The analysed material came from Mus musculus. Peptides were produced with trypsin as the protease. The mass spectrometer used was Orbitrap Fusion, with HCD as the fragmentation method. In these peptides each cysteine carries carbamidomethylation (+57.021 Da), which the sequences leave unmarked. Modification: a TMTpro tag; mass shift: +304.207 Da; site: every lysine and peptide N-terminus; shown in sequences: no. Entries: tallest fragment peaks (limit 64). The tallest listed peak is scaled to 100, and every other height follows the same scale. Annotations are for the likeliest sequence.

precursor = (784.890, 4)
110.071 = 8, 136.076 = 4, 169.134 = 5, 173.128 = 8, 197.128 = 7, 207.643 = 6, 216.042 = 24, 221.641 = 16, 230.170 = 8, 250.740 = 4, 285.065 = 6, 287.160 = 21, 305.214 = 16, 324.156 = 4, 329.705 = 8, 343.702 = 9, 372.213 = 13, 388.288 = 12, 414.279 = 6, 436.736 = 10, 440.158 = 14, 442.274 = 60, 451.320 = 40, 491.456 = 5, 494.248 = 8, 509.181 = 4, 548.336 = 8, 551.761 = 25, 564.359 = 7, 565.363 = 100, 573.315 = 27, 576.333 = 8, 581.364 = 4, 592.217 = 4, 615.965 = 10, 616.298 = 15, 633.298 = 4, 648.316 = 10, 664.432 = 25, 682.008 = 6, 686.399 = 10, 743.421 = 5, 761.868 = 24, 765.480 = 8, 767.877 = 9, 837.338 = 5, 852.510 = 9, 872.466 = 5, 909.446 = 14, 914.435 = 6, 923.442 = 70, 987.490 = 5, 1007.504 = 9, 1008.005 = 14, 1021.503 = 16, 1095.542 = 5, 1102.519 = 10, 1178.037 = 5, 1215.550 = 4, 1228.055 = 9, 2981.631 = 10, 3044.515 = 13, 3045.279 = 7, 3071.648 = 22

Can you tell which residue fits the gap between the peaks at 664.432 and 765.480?
Difference 101.048, in line with threonine (T) (residue mass 101.048).

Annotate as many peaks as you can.
451.320 (y1 +K), 565.363 (y2 +N), 664.432 (y3 +V), 765.480 (y4 +T), 852.510 (y5 +S), 1095.542 (y6 +Y[Phospho]), 442.274 (b1 +H), 221.641 (b1^2+), 573.315 (b2 +M), 287.160 (b2^2+), 686.399 (b3 +L), 343.702 (b3^2+), 743.421 (b4 +G), 372.213 (b4^2+), 872.466 (b5 +E), 436.736 (b5^2+), 987.490 (b6 +D), 494.248 (b6^2+), 1102.519 (b7 +D), 551.761 (b7^2+), 633.298 (b8^2+ +Y), 761.868 (b10^2+ +TR), 923.442 (b13^2+ +PPE), 615.965 (b13^3+), 648.316 (b14^3+ +P), 1021.503 (b15^2+ +V), 548.336 (y2-NH3), 914.435 (b13-H2O^2+), 1228.055 (b18-H2O^2+), 414.279 (a1), 169.134 (internal PV-CO), 197.128 (internal PV), 324.156 (internal PPE), 440.158 (internal PVY[Phospho]), 110.071 (imm(H)), 136.076 (imm(Y)), 216.042 (imm(Y(ph))), 305.214 (whole tag), 616.298 (b13^3+ isotope)

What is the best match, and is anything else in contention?
HMLGEDDYTRPPEPVY[Phospho]STVNK
Conf.: 0.90
Alternatives: HMLGEDDYTRPPEPVYS[Phospho]TVNK (confidence 0.10)
Same sequence; the site is what is uncertain.